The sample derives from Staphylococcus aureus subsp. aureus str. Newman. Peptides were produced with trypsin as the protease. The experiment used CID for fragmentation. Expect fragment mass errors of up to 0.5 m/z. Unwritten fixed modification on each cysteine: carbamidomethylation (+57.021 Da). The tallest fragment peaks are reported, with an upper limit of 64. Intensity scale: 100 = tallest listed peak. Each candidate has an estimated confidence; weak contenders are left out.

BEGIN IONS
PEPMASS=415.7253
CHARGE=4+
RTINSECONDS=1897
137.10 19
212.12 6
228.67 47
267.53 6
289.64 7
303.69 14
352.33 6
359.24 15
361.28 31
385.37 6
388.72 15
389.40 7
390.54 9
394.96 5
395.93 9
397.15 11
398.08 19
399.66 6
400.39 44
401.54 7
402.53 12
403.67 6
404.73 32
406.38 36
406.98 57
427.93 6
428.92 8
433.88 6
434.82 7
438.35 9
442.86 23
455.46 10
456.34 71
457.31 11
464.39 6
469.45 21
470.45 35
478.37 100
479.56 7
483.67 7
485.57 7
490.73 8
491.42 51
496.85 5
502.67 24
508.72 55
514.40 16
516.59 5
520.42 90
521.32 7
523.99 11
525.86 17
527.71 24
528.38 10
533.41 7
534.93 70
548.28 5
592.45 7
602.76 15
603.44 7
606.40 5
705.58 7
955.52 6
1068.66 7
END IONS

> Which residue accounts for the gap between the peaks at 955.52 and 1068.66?
Difference 113.14, in line with leucine or isoleucine (L/I) (residue mass 113.08).

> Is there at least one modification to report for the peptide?
Yes, as follows: a heavy SILAC label on R4, a heavy SILAC label on K10 and a heavy SILAC label on K14.

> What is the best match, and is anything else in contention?
1. TSNR(+10)HDYALK(+8)PFGK(+8) | very strong

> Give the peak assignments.
y1-H2O at 137.10, y2 at 212.12, y4++ at 228.67, b5++ at 303.69, y3 at 359.24, b6++ at 361.28, y7++ at 388.72, y10+++ at 398.08, b10+++ at 402.53, b7-H2O++ at 433.88, y4-H2O at 438.35, b7++ at 442.86, y4 at 456.34, y4 iso1 at 457.31, b4 or b8-H2O++ at 469.45, y8++ at 470.45, b8++ at 478.37, y12+++ at 491.42, b13+++ at 502.67, y13+++ at 520.42, b9-H2O++ at 525.86, y9++ at 527.71, b9++ at 534.93, y5 at 592.45, b10++ at 602.76, b5 at 606.40, y6 at 705.58, b8 at 955.52, b9 at 1068.66

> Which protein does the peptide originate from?
Phosphopentomutase (deoB, A6QDC3), residues 209 to 222.

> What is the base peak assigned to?
The signal at m/z 478.37 corresponds to b8++, namely the first 8 residues (TSNRHDYA), charge 2+.

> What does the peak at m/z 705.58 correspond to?
The annotation at m/z 705.58 is y6, which stands for the last 6 residues (LKPFGK), charge 1+.